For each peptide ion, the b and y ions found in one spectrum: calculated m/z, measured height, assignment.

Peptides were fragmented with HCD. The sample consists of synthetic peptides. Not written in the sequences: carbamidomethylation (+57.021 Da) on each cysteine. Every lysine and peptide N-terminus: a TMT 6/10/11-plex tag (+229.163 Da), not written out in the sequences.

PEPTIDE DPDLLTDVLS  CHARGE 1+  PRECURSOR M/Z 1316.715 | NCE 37
> 345.197 : 5601 [b1]
> 442.250 : 200 [b2]
> 557.277 : 10000 [b3]
> 670.361 : 3799 [b4]
> 783.445 : 2200 [b5]
> 884.493 : 500 [b6]
> 999.520 : 6401 [b7]
> 1098.588 : 900 [b8]
> 1211.672 : 200 [b9]

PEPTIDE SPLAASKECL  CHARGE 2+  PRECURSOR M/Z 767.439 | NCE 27
> 317.202 : 10000 [b1]
> 527.339 : 1100 [b3]
> 557.355 : 1300 [b7++]
> 598.376 : 1400 [b4]
> 609.342 : 2800 [y9++]
> 621.877 : 3701 [b8++]
> 669.413 : 1000 [b5]
> 701.892 : 3301 [b9++]
> 756.445 : 400 [b6]
> 778.433 : 500 [y4]
> 865.465 : 1400 [y5]
> 936.502 : 1100 [y6]
> 1007.539 : 1200 [y7]
> 1120.623 : 400 [y8]
> 1217.676 : 5200 [y9]

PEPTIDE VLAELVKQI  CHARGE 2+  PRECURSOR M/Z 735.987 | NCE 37
> 260.160 : 100 [y2]
> 329.239 : 10000 [b1]
> 442.323 : 4700 [b2]
> 513.360 : 3000 [b3]
> 606.410 : 4800 [b7++]
> 617.418 : 4299 [y3]
> 642.402 : 4800 [b4]
> 670.439 : 3601 [b8++]
> 716.487 : 2400 [y4]
> 755.486 : 3899 [b5]
> 829.571 : 1600 [y5]
> 854.555 : 2700 [b6]
> 958.613 : 1400 [y6]
> 1029.651 : 2300 [y7]
> 1142.735 : 2900 [y8]

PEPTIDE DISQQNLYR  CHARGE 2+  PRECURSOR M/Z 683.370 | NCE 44
> 175.119 : 8701 [y1]
> 338.182 : 1801 [y2]
> 345.197 : 10000 [b1]
> 451.266 : 600 [y3]
> 458.281 : 3401 [b2]
> 545.313 : 2900 [b3]
> 565.309 : 400 [y4]
> 673.372 : 2200 [b4]
> 693.368 : 200 [y5]
> 801.430 : 1300 [b5]
> 821.426 : 200 [y6]
> 908.458 : 600 [y7]
> 915.473 : 1100 [b6]
> 1021.543 : 1600 [y8]
> 1191.621 : 100 [b8]

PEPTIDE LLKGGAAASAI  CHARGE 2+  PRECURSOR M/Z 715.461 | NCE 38
> 132.102 : 600 [y1]
> 203.139 : 600 [y2]
> 290.171 : 200 [y3]
> 343.254 : 1700 [b1]
> 456.338 : 900 [b2]
> 464.323 : 1000 [b5++]
> 499.842 : 4099 [b6++]
> 535.360 : 7900 [b7++]
> 570.879 : 8501 [b8++]
> 614.395 : 10000 [b9++]
> 649.913 : 3601 [b10++]
> 813.596 : 300 [b3]
> 870.618 : 200 [b4]
> 927.639 : 200 [b5]
> 974.583 : 500 [y9]
> 998.676 : 500 [b6]
> 1069.713 : 600 [b7]
> 1087.667 : 700 [y10]
> 1140.750 : 400 [b8]
> 1227.782 : 200 [b9]

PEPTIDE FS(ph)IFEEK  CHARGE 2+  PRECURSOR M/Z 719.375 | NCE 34
> 376.276 : 8301 [y1]
> 377.239 : 10000 [b1]
> 505.318 : 6602 [y2]
> 544.237 : 2200 [b2]
> 634.361 : 5298 [y3]
> 657.321 : 500 [b3]
> 781.429 : 9102 [y4]
> 804.389 : 800 [b4]
> 894.513 : 6099 [y5]
> 933.432 : 700 [b5]
> 1061.512 : 500 [y6]
> 1062.475 : 800 [b6]

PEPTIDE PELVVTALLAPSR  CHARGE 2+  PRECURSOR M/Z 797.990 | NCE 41
> 175.119 : 4099 [y1]
> 262.151 : 300 [y2]
> 359.204 : 3501 [y3]
> 430.241 : 3000 [y4]
> 456.266 : 10000 [b2]
> 543.325 : 1000 [y5]
> 569.350 : 7700 [b3]
> 656.409 : 800 [y6]
> 668.418 : 7900 [b4]
> 727.446 : 1400 [y7]
> 767.486 : 4099 [b5]
> 828.494 : 2000 [y8]
> 868.534 : 2800 [b6]
> 927.562 : 3601 [y9]
> 939.571 : 4199 [b7]
> 1026.631 : 2200 [y10]
> 1052.655 : 2500 [b8]
> 1139.715 : 2300 [y11]
> 1268.757 : 900 [y12]

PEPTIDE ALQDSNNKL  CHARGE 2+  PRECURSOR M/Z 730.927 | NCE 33
> 301.207 : 5601 [b1]
> 414.291 : 3999 [b2]
> 489.360 : 1300 [y2]
> 542.350 : 2800 [b3]
> 603.403 : 1200 [y3]
> 657.377 : 10000 [b4]
> 665.380 : 5400 [b8++]
> 717.446 : 1300 [y4]
> 744.409 : 1000 [b5]
> 804.478 : 7402 [y5]
> 858.452 : 900 [b6]
> 919.505 : 3000 [y6]
> 972.495 : 1200 [b7]
> 1047.563 : 3201 [y7]
> 1160.647 : 2900 [y8]

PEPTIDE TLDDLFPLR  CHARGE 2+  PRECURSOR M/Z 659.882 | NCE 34
> 175.119 : 4299 [y1]
> 331.218 : 1500 [b1]
> 385.256 : 1600 [y3]
> 444.302 : 700 [b2]
> 532.324 : 600 [y4]
> 559.329 : 3701 [b3]
> 645.408 : 10000 [y5]
> 674.356 : 9199 [b4]
> 760.435 : 2900 [y6]
> 787.440 : 2400 [b5]
> 875.462 : 600 [y7]
> 934.508 : 3301 [b6]
> 988.546 : 900 [y8]
> 1031.561 : 300 [b7]
> 1144.645 : 900 [b8]

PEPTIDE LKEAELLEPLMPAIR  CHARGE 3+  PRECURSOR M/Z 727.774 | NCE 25
> 175.119 : 500 [y1]
> 343.254 : 200 [b1]
> 350.760 : 100 [b2++]
> 399.239 : 1000 [y7++]
> 415.281 : 900 [b3++]
> 450.800 : 500 [b4++]
> 456.293 : 800 [y4]
> 515.321 : 1600 [b5++]
> 571.863 : 2600 [b6++]
> 587.333 : 300 [y5]
> 628.405 : 3501 [b7++]
> 692.926 : 10000 [b8++]
> 700.417 : 200 [y6]
> 741.453 : 500 [b9++]
> 797.470 : 5200 [y7]
> 797.995 : 1000 [b10++]
> 863.515 : 1000 [b11++]
> 920.034 : 200 [y14++]
> 926.513 : 1600 [y8]
> 1004.102 : 300 [b14++]
> 1029.635 : 200 [b5]
> 1039.597 : 800 [y9]
> 1152.681 : 400 [y10]
> 1352.761 : 200 [y12]
> 1384.845 : 400 [b8]

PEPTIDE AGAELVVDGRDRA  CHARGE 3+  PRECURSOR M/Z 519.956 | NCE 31
> 246.156 : 1400 [y2]
> 287.656 : 10000 [y5++]
> 301.207 : 200 [b1]
> 345.170 : 200 [y6++]
> 361.183 : 200 [y3]
> 394.704 : 200 [y7++]
> 429.266 : 200 [b3]
> 500.780 : 1700 [y9++]
> 558.308 : 2600 [b4]
> 574.306 : 300 [y5]
> 599.343 : 200 [b10++]
> 629.331 : 500 [y12++]
> 656.857 : 2400 [b11++]
> 671.393 : 2300 [b5]
> 689.333 : 200 [y6]
> 770.461 : 1100 [b6]
> 788.401 : 100 [y7]
> 984.556 : 1899 [b8]

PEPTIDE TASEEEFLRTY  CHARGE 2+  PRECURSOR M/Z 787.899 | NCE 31
> 182.081 : 1100 [y1]
> 283.129 : 1899 [y2]
> 331.218 : 3899 [b1]
> 402.255 : 1801 [b2]
> 439.230 : 800 [y3]
> 489.287 : 1100 [b3]
> 552.314 : 800 [y4]
> 618.330 : 2900 [b4]
> 646.838 : 8398 [b9++]
> 699.382 : 4500 [y5]
> 747.372 : 4700 [b5]
> 828.425 : 2600 [y6]
> 876.415 : 10000 [b6]
> 957.468 : 3201 [y7]
> 1023.483 : 7202 [b7]
> 1086.510 : 900 [y8]
> 1136.567 : 3401 [b8]
> 1173.542 : 2700 [y9]
> 1244.579 : 5000 [y10]